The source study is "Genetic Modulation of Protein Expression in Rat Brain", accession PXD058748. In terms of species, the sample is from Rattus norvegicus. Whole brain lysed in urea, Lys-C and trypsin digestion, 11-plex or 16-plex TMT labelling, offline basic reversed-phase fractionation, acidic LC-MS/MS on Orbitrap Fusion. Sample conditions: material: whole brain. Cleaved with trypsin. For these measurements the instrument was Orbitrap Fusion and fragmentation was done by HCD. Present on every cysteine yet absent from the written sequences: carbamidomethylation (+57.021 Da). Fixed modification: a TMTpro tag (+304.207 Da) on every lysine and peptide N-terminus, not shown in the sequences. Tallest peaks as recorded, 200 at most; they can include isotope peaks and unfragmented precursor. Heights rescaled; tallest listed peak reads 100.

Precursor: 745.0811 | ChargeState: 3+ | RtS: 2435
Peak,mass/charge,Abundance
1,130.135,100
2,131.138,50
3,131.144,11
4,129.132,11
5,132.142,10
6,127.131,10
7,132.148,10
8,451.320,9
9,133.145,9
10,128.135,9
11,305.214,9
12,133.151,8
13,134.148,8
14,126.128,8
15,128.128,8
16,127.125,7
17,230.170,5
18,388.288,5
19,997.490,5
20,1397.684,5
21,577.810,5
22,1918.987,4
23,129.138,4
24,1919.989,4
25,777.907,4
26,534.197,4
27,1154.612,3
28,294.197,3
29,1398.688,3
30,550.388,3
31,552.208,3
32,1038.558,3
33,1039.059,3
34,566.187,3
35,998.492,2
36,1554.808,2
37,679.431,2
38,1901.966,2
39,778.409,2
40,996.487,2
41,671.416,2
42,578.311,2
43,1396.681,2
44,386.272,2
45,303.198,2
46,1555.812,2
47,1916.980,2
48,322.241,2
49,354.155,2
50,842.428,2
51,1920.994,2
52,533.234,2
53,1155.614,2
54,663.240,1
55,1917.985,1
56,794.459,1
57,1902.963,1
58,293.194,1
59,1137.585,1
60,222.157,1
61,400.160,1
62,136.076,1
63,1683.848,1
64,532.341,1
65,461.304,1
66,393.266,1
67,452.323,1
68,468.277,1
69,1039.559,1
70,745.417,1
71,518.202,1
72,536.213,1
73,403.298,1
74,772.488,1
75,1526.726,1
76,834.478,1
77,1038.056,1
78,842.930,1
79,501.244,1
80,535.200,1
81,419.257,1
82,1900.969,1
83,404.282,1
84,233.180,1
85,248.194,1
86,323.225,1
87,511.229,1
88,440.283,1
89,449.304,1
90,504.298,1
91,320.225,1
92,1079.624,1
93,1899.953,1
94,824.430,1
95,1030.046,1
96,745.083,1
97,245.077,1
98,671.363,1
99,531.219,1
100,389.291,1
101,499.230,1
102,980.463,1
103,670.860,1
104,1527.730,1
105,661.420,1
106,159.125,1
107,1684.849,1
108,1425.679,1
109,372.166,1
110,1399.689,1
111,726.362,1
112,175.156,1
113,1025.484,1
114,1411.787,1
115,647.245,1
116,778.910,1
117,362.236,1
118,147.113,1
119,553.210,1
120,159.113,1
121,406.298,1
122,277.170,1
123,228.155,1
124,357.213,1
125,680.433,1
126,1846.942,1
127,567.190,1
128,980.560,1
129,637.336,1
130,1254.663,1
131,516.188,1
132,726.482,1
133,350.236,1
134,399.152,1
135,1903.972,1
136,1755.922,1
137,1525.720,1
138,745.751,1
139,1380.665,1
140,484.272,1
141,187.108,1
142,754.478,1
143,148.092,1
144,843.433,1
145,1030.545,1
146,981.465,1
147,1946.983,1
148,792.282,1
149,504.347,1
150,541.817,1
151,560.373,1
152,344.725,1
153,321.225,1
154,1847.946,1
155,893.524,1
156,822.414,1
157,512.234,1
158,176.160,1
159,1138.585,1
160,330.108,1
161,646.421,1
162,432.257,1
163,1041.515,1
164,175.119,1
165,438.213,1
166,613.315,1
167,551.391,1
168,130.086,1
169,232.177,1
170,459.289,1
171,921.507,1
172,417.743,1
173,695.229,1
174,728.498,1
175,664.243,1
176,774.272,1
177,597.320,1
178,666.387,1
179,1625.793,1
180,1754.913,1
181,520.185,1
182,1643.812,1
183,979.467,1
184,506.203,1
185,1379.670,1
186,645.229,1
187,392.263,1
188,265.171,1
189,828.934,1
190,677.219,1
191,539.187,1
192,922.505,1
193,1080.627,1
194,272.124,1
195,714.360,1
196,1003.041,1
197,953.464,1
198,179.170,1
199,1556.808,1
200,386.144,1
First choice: GGIRYSTDVSVDEVK
Match confidence: almost certain
PTMs: only the fixed ones
Formula: C85[13C]14H163N21[15N]4O32
Cleavages seen: 11 of 14
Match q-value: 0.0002
Species: Rattus norvegicus
Residues the ladder does not order: Y5-D8
Peak assignments:
reporter: 126.128
reporter: 127.125
reporter: 127.131
reporter: 128.128
reporter: 128.135
reporter: 129.132
reporter: 129.138
reporter: 130.135
reporter: 131.138
reporter: 131.144
reporter: 132.142
reporter: 132.148
reporter: 133.145
reporter: 133.151
reporter: 134.148
Y immonium: 136.076
whole tag: 305.214
b4^2+: 344.725
b1: 362.236
b5-NH3^2+: 417.743
b2: 419.257
y1: 451.320
y1 M+1: 452.323
a3: 504.347
b3: 532.341
y2: 550.388
y2 M+1: 551.391
b8^2+: 577.810
b8^2+ M+1: 578.311
y3-H2O: 661.420
b10^2+: 670.860
b10^2+ M+1: 671.363
b4-NH3: 671.416
y3: 679.431
y3 M+1: 680.433
precursor^3+: 745.083
precursor^3+ M+1: 745.417
precursor^3+ M+2: 745.751
b12^2+: 777.907
b12^2+ M+1: 778.409
b12^2+ M+2: 778.910
y4: 794.459
b5-NH3: 834.478
b13^2+: 842.428
b13^2+ M+1: 842.930
b13^2+ M+2: 843.433
y5: 893.524
b6-NH3: 921.507
b6-NH3 M+1: 922.505
y6: 980.560
y7: 1079.624
y7 M+1: 1080.627
b8-NH3: 1137.585
b8-NH3 M+1: 1138.585
b8: 1154.612
b8 M+1: 1155.614
b12: 1554.808
b12 M+1: 1555.812
b12 M+2: 1556.808
b13: 1683.848
b13 M+1: 1684.849